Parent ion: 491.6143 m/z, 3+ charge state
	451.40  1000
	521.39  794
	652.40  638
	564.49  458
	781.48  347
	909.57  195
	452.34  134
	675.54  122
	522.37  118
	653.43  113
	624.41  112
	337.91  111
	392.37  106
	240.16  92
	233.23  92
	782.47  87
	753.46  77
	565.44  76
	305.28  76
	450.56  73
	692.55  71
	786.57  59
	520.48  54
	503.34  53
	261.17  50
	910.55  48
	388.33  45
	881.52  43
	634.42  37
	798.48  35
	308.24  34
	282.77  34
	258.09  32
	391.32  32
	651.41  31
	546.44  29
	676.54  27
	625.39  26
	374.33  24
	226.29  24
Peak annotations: y(1) +K[+304.2071] at 451.40; y(1)^2+ at 226.29; y(2) +L at 564.49; y(2)^2+ at 282.77; y(3) +Q at 692.55; b(1) +[+304.2071]-S at 392.37; b(2) +E at 521.39; b(3) +M at 652.40; b(4) +E at 781.48; b(4)^2+ at 391.32; b(5) +Q at 909.57; y(2)-H2O at 546.44; y(3)-NH3 at 675.54; b(3)-H2O at 634.42; a(3) at 624.41; y(1) 13C at 452.34; b(2) 13C at 522.37; y(2) 13C at 565.44; b(3) 13C at 653.43; y(3)-NH3 13C at 676.54; b(4) 13C at 782.47; b(5) 13C at 910.55
Proposed peptide: [+304.2071]-SEMEQLK[+304.2071] [very strong, 99%]
Elemental formula: C51[13C]14H111N11[15N]4O20S
Calculated mass: 1471.8202 Da
Explained intensity: 82%
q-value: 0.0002
Order not fixed by the main ion series: none

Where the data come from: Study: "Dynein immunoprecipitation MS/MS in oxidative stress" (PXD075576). Sample: Homo sapiens. Cleavage enzyme: trypsin. Fragmentation was carried out by HCD, with Orbitrap Eclipse as the instrument. Fragment m/z values are accurate only to about 0.5.